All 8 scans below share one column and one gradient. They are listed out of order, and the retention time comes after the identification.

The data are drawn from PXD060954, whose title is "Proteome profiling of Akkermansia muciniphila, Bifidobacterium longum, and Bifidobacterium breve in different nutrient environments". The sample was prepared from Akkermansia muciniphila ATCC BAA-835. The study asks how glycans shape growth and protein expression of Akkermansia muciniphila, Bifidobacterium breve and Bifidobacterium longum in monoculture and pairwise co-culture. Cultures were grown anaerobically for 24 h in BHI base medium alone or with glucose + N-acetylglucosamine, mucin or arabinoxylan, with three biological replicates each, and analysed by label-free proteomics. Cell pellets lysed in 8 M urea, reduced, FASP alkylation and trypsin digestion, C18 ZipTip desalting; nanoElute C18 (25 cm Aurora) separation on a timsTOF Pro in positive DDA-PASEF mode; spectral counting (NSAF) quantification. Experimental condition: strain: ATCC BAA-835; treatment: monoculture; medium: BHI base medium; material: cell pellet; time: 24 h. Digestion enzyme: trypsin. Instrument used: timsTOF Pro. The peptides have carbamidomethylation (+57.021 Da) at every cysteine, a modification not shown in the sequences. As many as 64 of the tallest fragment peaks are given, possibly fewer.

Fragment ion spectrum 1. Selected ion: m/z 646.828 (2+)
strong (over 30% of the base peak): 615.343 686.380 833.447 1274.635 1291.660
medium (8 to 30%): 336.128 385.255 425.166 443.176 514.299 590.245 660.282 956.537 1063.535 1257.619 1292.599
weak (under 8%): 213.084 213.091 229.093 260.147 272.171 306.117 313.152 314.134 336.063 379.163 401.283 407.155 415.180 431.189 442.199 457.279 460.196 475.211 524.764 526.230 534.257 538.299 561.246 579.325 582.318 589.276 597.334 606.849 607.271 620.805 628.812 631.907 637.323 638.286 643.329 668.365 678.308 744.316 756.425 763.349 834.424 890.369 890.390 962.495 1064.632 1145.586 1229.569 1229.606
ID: QTTEFATELPR
Estimated confidence: very high
Identified fragments: 213.084 (b2-NH3), 272.171 (y2), 313.152 (b3-H2O), 314.134 (b3-NH3), 385.255 (y3), 443.176 (b4-NH3), 460.196 (b4), 514.299 (y4), 590.245 (b5-NH3), 597.334 (y5-H2O), 607.271 (b5), 615.343 (y5), 668.365 (y6-H2O), 678.308 (b6), 686.380 (y6), 833.447 (y7), 890.390 (b8-H2O), 962.495 (y8), 1063.535 (y9)
RT: 15.2 min

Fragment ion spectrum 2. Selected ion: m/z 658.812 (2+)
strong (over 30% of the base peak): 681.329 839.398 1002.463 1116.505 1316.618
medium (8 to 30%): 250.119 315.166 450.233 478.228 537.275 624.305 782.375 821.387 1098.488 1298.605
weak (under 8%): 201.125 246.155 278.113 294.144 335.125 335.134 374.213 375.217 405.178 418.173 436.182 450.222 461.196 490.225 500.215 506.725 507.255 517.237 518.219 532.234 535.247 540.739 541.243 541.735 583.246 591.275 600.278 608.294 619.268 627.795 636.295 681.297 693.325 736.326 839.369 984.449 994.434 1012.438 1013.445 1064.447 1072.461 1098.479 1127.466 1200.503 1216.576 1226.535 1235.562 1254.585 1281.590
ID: TVNYGTGSYQAR
Estimated confidence: very high
Identified fragments: 201.125 (b2), 246.155 (y2), 250.119 (int. NY-CO), 278.113 (int. NY), 315.166 (b3), 335.134 (int. NYG), 374.213 (y3), 436.182 (int. NYGT), 450.233 (a4), 461.196 (b4-NH3), 478.228 (b4), 507.255 (a5), 517.237 (b5-H2O), 518.219 (b5-NH3), 535.247 (b5), 537.275 (y4), 608.294 (y11^2+), 619.268 (b6-NH3), 624.305 (y5), 636.295 (b6), 681.329 (y6), 693.325 (b7), 782.375 (y7), 821.387 (y8-H2O), 839.398 (y8), 984.449 (y9-H2O), 1002.463 (y9), 1098.488 (y10-H2O), 1116.505 (y10), 1316.618 (prec)
RT: 9.4 min

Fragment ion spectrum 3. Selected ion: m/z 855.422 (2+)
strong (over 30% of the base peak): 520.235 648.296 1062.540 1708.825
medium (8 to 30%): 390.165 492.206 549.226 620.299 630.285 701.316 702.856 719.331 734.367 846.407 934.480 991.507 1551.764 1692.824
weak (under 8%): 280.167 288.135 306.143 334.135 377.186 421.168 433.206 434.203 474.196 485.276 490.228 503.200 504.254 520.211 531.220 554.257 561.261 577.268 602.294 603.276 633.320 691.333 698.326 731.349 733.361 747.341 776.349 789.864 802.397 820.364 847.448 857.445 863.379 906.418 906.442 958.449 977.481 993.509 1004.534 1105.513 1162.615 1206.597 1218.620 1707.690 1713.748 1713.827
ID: ASFADGVAGSITISDNGK
Estimated confidence: very high
Identified fragments: 288.135 (b3-H2O), 306.143 (b3), 377.186 (b4), 421.168 (int. SFAD), 433.206 (y4), 474.196 (b5-H2O), 492.206 (b5), 503.200 (y5-NH3), 520.235 (y5), 531.220 (b6-H2O), 549.226 (b6), 620.299 (a7), 630.285 (b7-H2O), 633.320 (y6), 648.296 (b7), 691.333 (a8), 701.316 (b8-H2O), 702.856 (y15^2+), 719.331 (b8), 734.367 (y7), 776.349 (b9), 846.407 (prec-H2O^2+), 847.448 (y8), 863.379 (b10), 934.480 (y9), 958.449 (b11-H2O), 991.507 (y10), 1062.540 (y11), 1218.620 (y13), 1551.764 (y16)
RT: 17.1 min

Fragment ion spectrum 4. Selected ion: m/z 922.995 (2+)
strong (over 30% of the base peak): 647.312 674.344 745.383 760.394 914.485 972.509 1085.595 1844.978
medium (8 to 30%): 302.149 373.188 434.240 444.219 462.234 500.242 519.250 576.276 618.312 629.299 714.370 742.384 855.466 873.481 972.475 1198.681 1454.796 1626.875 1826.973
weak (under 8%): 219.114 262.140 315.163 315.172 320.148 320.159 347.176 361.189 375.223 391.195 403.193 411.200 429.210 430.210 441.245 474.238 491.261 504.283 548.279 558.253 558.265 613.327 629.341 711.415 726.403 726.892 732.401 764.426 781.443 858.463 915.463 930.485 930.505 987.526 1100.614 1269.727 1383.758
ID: FATAAGGAILGGIAGNQIDK
Estimated confidence: very high
Identified fragments: 219.114 (b2), 262.140 (y2), 302.149 (b3-H2O), 315.163 (int. ATAA), 320.159 (b3), 373.188 (b4-H2O), 375.223 (y3), 391.195 (b4), 434.240 (a5), 444.219 (b5-H2O), 462.234 (b5), 491.261 (a6), 519.250 (b6), 548.279 (a7), 558.265 (b7-H2O), 576.276 (b7), 629.299 (b8-H2O), 647.312 (b8), 674.344 (y6), 732.401 (a9), 742.384 (b9-H2O), 745.383 (y7), 760.394 (b9), 855.466 (b10-H2O), 858.463 (y8), 873.481 (b10), 914.485 (prec-NH3^2+), 930.505 (b11), 972.509 (y10), 987.526 (b12), 1085.595 (y11), 1100.614 (b13), 1198.681 (y12), 1269.727 (y13), 1383.758 (y15), 1454.796 (y16), 1626.875 (y18), 1844.978 (prec)
RT: 19.8 min

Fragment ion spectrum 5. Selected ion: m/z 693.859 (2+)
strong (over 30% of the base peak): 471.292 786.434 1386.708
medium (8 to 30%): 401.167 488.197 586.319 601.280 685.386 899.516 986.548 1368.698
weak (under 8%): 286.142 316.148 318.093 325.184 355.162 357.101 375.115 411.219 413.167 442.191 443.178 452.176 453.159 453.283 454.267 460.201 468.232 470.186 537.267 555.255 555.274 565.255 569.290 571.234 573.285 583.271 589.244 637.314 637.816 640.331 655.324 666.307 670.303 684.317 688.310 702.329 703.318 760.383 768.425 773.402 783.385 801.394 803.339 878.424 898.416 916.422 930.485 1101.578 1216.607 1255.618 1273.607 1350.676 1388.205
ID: LGDDSLTVDPNLK
Estimated confidence: very high
Identified fragments: 286.142 (b3), 316.148 (int. DSL), 318.093 (int. DDS), 325.184 (int. PNL), 375.115 (int. GDDS), 401.167 (b4), 453.283 (y4-H2O), 454.267 (y4-NH3), 460.201 (a5), 470.186 (b5-H2O), 471.292 (y4), 488.197 (b5), 569.290 (y5-NH3), 573.285 (a6), 583.271 (b6-H2O), 586.319 (y5), 601.280 (b6), 637.314 (y12^2+), 637.816 (y12^2+ isotope), 684.317 (b7-H2O), 685.386 (y6), 702.329 (b7), 768.425 (y7-H2O), 773.402 (a8), 783.385 (b8-H2O), 786.434 (y7), 801.394 (b8), 898.416 (b9-H2O), 899.516 (y8), 916.422 (b9), 986.548 (y9), 1101.578 (y10), 1216.607 (y11), 1255.618 (y12-H2O), 1386.708 (prec)
RT: 16.0 min

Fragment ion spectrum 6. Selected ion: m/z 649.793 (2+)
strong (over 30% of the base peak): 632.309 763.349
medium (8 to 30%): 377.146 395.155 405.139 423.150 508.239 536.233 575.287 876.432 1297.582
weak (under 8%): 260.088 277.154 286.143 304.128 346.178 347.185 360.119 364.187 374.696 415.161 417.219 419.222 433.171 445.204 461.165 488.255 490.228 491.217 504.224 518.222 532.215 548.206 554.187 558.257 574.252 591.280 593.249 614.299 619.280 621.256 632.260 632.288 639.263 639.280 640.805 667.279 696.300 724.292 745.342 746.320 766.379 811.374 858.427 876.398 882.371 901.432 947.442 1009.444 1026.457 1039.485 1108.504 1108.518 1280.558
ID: GDSYIMGSAANGR
Estimated confidence: very high
Identified fragments: 260.088 (b3), 277.154 (int. YI), 346.178 (y3), 364.187 (int. SYI), 395.155 (a4), 405.139 (b4-H2O), 417.219 (y4), 423.150 (b4), 488.255 (y5), 508.239 (a5), 518.222 (b5-H2O), 536.233 (b5), 558.257 (y6-NH3), 575.287 (y6), 614.299 (y7-H2O), 632.309 (y7), 639.280 (a6), 667.279 (b6), 696.300 (a7), 724.292 (b7), 745.342 (y8-H2O), 746.320 (y8-NH3), 763.349 (y8), 858.427 (y9-H2O), 876.432 (y9), 882.371 (b9), 1039.485 (y10), 1108.518 (y11-H2O)
RT: 11.6 min

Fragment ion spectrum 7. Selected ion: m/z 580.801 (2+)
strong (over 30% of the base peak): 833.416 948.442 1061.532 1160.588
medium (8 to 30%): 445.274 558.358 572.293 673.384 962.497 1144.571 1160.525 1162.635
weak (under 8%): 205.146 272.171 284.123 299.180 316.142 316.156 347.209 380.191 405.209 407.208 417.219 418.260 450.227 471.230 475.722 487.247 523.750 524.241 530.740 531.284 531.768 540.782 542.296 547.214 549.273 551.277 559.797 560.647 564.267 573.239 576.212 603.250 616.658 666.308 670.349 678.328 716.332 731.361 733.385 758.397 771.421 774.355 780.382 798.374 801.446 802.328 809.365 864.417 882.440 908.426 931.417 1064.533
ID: VLDCDIANLK
Estimated confidence: very high
Identified fragments: 417.219 (y7^2+), 445.274 (y4), 558.358 (y5), 572.293 (prec-NH3^2+), 603.250 (b5), 673.384 (y6), 716.332 (b6), 833.416 (y7), 931.417 (y8-NH3), 948.442 (y8), 1061.532 (y9), 1160.588 (prec)
RT: 15.3 min

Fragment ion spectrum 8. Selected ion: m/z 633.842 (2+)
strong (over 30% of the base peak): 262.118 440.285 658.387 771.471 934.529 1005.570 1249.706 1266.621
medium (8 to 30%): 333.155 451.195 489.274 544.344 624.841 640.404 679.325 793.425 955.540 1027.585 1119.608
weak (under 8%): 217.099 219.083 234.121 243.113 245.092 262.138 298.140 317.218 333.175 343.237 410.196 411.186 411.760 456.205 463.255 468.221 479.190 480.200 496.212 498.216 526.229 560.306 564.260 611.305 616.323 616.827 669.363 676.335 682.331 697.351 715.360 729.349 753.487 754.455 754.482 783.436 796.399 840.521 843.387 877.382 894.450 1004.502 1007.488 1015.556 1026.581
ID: FNAYLNNGILK
Estimated confidence: very high
Identified fragments: 234.121 (a2), 245.092 (b2-NH3), 262.118 (b2), 333.155 (b3), 468.221 (a4), 479.190 (b4-NH3), 496.212 (b4), 544.344 (y5), 560.306 (y10^2+), 624.841 (prec-H2O^2+), 658.387 (y6), 771.471 (y7), 877.382 (b8-NH3), 934.529 (y8), 1005.570 (y9), 1007.488 (b9), 1119.608 (y10)
Probably co-isolated: QIADSLSIPPVK (2+, m/z 634.36): 440.285 (y4), 640.404 (y6), 715.360 (b7), 753.487 (y7), 840.521 (y8), 955.540 (y9), 1026.581 (y10)
RT: 18.1 min